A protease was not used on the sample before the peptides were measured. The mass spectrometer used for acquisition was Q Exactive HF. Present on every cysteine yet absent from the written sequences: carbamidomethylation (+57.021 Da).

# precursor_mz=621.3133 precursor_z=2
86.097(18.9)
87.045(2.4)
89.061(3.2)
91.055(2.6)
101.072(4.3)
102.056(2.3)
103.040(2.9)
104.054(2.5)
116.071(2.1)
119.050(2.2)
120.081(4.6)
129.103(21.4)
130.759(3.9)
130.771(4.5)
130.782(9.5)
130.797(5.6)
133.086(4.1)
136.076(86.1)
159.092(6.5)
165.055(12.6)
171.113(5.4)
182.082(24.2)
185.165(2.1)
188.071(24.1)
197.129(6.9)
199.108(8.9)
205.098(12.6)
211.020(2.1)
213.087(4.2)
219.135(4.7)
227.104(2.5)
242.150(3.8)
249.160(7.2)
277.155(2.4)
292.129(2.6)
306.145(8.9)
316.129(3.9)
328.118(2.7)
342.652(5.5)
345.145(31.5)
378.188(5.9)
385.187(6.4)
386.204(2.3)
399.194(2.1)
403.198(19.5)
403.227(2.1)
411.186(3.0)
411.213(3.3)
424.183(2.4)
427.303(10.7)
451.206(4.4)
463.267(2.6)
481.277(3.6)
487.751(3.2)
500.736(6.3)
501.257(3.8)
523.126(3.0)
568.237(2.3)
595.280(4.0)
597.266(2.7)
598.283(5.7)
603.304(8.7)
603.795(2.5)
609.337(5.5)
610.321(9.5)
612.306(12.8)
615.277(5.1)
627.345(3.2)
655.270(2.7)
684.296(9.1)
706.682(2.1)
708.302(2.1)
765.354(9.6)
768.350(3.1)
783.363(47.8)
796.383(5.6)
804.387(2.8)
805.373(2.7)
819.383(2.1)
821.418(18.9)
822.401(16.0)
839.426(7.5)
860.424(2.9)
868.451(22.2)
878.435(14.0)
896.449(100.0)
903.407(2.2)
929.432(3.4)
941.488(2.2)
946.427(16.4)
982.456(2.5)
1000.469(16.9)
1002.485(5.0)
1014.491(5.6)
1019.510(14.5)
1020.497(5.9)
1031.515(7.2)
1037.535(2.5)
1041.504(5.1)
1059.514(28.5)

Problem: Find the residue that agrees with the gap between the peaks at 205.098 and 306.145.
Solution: The gap amounts to 101.047; the matching residue is threonine (T) at residue mass 101.048.

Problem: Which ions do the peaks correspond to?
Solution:
ion	m/z
imm(L/I)	86.097
a1	101.072
imm(E)	102.056
imm(W)	159.092
y1	205.098
b2	242.150
y2	306.145
y3-H2O	385.187
int. KQE	386.204
y3	403.198
int. PDPT	411.186
b7-H2O++	411.213
b4-NH3	481.277
y8++	500.736
y5-H2O	597.266
b5-H2O	609.337
b5-NH3	610.321
parent-H2O++	612.306
y5	615.277
b5	627.345
b7-H2O	821.418
b7-NH3	822.401
b7	839.426
y8-H2O	982.456
y8	1000.469
b9-H2O	1019.510
b9-NH3	1020.497
b9	1037.535

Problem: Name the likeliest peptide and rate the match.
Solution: QIKQEPDPTW
Certainty: 99%

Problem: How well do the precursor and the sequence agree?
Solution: Calc. m/z 621.3117, error +2.6 ppm.

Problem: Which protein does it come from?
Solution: General transcription factor II-I (GTF2I, P78347), residues 989 to 998.

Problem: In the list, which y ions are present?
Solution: y1, y2, y3, y5 and y8.